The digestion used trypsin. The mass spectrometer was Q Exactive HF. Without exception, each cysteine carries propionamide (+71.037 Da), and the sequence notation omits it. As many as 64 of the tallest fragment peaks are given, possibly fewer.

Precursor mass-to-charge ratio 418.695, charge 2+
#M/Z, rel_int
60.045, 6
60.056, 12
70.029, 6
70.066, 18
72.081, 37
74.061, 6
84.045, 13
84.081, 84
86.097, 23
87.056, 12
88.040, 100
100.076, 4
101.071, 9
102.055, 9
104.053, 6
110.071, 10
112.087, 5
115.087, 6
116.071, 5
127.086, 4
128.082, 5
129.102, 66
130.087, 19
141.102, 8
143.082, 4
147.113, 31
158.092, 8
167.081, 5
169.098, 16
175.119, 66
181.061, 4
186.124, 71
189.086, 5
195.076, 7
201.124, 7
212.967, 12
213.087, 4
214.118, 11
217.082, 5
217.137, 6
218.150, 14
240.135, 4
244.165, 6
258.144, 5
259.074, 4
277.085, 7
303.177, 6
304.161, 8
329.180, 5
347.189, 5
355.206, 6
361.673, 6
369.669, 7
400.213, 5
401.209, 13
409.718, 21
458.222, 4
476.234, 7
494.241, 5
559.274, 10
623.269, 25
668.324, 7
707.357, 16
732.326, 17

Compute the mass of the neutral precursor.
M = (m/z − 1.00728) × 2 = 835.375 Da.

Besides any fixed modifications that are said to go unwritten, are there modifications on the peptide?
Yes. To be listed: oxidation on M3.

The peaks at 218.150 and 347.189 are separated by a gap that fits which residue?
The gap comes to 129.039. The residue that fits is glutamate (E), residue mass 129.043.

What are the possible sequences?
NVM[+15.9949]EEAK
Confidence in the match: 99%

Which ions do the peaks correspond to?
m/z 72.081: imm(V)
m/z 84.045: imm(E-H2O)
m/z 84.081: imm(K-NH3)
m/z 87.056: a1+
m/z 102.055: imm(E)
m/z 104.053: imm(M)
m/z 129.102: y1-H2O+
m/z 130.087: y1-NH3+
m/z 147.113: y1+
m/z 186.124: a2+
m/z 201.124: y2-NH3+
m/z 214.118: b2+
m/z 218.150: y2+
m/z 329.180: y3-H2O+
m/z 347.189: y3+
m/z 361.673: y6++
m/z 458.222: y4-H2O+
m/z 476.234: y4+
m/z 559.274: y5-CH4SO+
m/z 623.269: y5+

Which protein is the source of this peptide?
Coatomer subunit beta' (COPB2, P35605), residues 834 to 840.

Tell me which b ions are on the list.
b2.